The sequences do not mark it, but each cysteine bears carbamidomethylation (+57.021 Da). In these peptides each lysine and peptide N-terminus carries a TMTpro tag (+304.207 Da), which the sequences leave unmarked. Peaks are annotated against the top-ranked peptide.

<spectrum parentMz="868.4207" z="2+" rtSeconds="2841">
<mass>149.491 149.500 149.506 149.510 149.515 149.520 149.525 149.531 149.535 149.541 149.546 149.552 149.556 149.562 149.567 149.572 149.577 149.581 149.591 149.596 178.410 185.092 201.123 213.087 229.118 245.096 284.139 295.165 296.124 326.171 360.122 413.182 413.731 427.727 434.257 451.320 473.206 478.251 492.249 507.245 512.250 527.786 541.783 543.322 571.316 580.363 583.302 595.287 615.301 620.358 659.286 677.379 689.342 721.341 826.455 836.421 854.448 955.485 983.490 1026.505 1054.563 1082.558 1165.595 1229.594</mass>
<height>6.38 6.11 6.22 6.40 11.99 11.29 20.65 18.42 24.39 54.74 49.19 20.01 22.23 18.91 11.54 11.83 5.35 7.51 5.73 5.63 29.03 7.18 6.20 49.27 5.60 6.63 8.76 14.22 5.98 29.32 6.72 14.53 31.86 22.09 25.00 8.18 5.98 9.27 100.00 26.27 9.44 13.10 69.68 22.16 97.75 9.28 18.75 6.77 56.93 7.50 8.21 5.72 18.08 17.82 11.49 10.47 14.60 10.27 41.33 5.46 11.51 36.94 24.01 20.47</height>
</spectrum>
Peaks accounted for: y2 (295.165), y4 (507.245), b1 (434.257), b2 (571.316), b4 (854.448), b5 (983.490), b5^2 (492.249), b6 (1082.558), b6^2 (541.783), b7 (1229.594), b7^2 (615.301), b9^2 (721.341), b7-CH4SO (1165.595), a2 (543.322), a4 (826.455), a6 (1054.563), precursor-CH4SO^2 (836.421), int. PD-CO (185.092), int. EV-CO (201.123), int. PD (213.087), int. EV (229.118), int. M[Oxidation]P (245.096), int. PW (284.139), int. PDL (326.171), int. M[Oxidation]PD (360.122), int. PWE (413.182), int. EVM[Oxidation]P (473.206), int. PWEV (512.250), int. PWEVM[Oxidation] (659.286)
Potential peptides: {"EHPWEVM[Oxidation]PDLY": "99%"}
PTMs: oxidation on M7 | Molecular formula: C74[13C]7H115N15[15N]2O23S | Precursor neutral mass: 1734.827 Da | Specificity: one end was not made by the enzyme

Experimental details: The sample was sourced from Homo sapiens. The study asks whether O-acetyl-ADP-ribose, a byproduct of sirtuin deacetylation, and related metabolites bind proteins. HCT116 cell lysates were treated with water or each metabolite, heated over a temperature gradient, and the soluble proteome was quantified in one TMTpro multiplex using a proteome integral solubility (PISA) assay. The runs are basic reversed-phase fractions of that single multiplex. The sample: strain: HCT116; material: cell lysate; extract: soluble fraction after 48-58 °C heat gradient; multiplexed treatments: water control, O-acetyl-ADP-ribose, ADP-ribose, nicotinamide, NAD, AMP (1 mM each). Digestion of the proteins employed trypsin. Peptides were fragmented with HCD and the spectra were recorded on Orbitrap Fusion Lumos.